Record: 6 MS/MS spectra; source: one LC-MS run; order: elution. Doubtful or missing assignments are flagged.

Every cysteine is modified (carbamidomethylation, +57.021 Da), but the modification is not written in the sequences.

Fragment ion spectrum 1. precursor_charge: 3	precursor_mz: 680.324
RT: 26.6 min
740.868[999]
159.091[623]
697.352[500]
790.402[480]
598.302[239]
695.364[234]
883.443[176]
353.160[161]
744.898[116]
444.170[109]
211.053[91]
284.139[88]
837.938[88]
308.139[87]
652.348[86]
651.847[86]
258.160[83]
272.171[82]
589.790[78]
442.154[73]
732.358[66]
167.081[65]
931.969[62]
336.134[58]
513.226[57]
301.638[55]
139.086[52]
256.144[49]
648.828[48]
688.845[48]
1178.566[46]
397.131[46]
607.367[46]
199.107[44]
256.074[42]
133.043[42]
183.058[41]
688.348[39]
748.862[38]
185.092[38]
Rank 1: unassigned

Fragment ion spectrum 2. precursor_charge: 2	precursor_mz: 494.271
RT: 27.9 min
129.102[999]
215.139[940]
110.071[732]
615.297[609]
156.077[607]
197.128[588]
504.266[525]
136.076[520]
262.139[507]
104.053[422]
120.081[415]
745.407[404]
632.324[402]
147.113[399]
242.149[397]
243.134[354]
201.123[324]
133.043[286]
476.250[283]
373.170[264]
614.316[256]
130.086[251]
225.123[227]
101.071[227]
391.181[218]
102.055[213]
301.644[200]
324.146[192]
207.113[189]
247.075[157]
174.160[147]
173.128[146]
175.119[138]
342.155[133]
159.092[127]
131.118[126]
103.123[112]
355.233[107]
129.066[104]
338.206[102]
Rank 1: ELIQLEDK
Assignment confidence: 99%
Identified fragments:
147.113	y(1)
262.139	y(2)
391.181	y(3)
504.266	y(4)
632.324	y(5)
745.407	y(6)
243.134	b(2)
129.102	y(1)-H2O
130.086	y(1)-NH3
373.170	y(3)-H2O
614.316	y(5)-H2O
615.297	y(5)-NH3
225.123	b(2)-H2O
338.206	b(3)-H2O
102.055	a(1)
215.139	a(2)
242.149	int(IQ)
355.233	int(LIQ)
101.071	Imm-Q

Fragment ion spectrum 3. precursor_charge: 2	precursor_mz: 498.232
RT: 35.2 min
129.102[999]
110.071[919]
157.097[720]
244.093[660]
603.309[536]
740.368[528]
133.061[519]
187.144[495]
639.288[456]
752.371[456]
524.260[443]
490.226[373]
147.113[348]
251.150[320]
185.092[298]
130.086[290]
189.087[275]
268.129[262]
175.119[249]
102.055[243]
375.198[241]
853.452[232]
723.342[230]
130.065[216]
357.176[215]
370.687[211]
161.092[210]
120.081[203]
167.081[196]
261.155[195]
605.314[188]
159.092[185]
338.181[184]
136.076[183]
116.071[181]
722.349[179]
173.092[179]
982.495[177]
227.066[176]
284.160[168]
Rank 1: DQLDWYR
Assignment confidence: 95%
Identified fragments:
175.119	y(1)
338.181	y(2)
524.260	y(3)
639.288	y(4)
752.371	y(5)
244.093	b(2)
357.176	b(3)
227.066	b(2)-NH3
136.076	Imm-Y
159.092	Imm-W

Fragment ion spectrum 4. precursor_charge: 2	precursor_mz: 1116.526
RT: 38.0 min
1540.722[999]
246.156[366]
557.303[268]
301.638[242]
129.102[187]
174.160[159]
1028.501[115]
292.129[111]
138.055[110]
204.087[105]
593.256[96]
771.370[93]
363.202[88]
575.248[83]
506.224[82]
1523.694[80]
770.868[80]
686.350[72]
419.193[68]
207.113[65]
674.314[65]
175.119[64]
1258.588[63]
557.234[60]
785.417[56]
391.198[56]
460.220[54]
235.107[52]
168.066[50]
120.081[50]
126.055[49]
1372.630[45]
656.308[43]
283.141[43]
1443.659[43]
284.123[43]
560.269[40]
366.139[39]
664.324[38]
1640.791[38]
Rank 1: no confident match

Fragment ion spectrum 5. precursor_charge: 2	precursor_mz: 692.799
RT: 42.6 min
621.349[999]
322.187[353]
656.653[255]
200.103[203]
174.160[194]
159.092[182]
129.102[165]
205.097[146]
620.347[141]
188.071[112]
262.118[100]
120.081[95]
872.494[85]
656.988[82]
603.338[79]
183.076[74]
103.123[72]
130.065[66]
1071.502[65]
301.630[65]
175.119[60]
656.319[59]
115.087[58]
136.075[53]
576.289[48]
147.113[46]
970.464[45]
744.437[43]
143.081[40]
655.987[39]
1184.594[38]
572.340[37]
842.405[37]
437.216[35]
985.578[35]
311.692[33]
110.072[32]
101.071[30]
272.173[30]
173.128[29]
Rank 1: unassigned

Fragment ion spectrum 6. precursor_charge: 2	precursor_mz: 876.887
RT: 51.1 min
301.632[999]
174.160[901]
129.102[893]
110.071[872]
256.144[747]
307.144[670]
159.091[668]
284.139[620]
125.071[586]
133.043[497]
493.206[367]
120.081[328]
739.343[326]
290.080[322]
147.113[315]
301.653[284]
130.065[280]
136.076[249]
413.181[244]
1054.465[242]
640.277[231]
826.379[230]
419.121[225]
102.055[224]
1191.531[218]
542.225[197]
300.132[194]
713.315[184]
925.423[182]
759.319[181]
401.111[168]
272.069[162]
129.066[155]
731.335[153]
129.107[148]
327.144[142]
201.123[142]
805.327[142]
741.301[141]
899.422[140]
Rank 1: none found

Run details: Source species: Xenopus laevis. The sample: material: calvaria bone (frontoparietal); time: stage NF60 (metamorphic tadpole). For digestion, trypsin was used. Spectra were recorded on Q Exactive HF-X using HCD fragmentation.